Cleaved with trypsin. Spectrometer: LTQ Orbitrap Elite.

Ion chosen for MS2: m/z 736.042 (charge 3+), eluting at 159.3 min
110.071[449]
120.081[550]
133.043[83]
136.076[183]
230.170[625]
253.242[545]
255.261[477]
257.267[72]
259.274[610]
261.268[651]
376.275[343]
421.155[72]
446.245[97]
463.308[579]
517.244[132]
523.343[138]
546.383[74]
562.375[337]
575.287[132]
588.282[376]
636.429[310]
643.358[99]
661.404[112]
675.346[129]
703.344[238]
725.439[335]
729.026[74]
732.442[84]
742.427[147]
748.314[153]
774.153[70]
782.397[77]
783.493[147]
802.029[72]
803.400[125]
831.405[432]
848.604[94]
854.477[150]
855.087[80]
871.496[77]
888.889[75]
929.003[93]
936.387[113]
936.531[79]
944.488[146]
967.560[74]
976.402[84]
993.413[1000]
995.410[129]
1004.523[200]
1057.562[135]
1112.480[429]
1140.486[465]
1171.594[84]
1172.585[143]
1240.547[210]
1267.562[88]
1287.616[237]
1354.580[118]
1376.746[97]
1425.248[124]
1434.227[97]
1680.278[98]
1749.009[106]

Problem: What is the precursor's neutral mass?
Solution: It comes to 2205.104 Da, via (m/z − 1.00728) × 3.

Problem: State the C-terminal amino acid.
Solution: K, lysine.

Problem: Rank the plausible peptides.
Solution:
- (tmt)-GDDAC(cam)STGFVIEYVSK(tmt), 99%

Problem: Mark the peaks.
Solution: F immonium at 120.081, C(cam) immonium at 133.043, Y immonium at 136.076, cleaved tag at 230.170, y1 at 376.275, y2 at 463.308, b3 at 517.244, y3 at 562.375, b4 at 588.282, y4 at 725.439, b5 at 748.314, y5 at 854.477, b7 at 936.387, y6 at 967.560, b8 at 993.413, a9 at 1112.480, b9 at 1140.486

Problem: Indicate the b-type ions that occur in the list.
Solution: b3, b4, b5, b7, b8 and b9.

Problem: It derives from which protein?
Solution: Putative C1q domain containing protein MgC1q44 (MgC1q44, F0V481), residues 165 to 180.

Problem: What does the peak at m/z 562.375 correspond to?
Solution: m/z 562.375 is identified as y3, representing the last 3 residues (VSK), charge 1+.